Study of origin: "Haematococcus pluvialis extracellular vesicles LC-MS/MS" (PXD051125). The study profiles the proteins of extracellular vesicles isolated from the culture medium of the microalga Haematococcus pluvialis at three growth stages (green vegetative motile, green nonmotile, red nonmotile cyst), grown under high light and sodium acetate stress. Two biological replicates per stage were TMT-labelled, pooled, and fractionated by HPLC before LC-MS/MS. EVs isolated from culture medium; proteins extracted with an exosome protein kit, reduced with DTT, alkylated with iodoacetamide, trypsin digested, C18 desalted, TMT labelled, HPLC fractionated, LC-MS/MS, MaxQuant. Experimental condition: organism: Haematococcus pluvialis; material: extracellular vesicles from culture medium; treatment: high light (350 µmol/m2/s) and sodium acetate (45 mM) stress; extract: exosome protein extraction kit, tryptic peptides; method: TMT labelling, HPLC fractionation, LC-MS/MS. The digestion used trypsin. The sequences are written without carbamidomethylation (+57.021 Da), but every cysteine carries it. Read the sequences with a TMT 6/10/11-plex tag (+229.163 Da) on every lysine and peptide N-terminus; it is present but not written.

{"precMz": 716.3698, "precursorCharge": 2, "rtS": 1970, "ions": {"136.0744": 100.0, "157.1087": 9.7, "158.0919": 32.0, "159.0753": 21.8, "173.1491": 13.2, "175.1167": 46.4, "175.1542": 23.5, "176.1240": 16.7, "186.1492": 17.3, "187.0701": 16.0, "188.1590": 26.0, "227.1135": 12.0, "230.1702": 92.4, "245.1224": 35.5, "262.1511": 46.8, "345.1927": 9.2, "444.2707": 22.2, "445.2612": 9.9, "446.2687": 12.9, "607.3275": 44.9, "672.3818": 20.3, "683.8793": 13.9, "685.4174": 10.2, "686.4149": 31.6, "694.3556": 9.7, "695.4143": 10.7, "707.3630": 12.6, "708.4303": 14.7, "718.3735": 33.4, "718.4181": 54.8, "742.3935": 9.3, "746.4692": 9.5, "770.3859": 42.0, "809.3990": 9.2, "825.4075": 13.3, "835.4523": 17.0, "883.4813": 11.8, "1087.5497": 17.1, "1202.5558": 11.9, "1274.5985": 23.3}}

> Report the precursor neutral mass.
From (m/z − 1.00728) × 2 we get 1430.725 Da.

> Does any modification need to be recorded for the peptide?
No modification to report.

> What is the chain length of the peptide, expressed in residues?
Its length is 10 residues.

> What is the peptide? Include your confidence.
DVYYITGESR, 0.99

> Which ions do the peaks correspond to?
[(175.12, "y1"), (262.15, "y2"), (825.41, "y7"), (1087.55, "y9"), (345.19, "b1"), (444.27, "b2"), (607.33, "b3"), (770.39, "b4"), (883.48, "b5"), (157.11, "y1-H2O"), (158.09, "y1-NH3"), (245.12, "y2-NH3"), (742.39, "a4"), (707.36, "precursor-H2O^2"), (159.08, "TG internal"), (187.07, "GE internal"), (136.07, "Imm-Y"), (230.17, "whole tag")]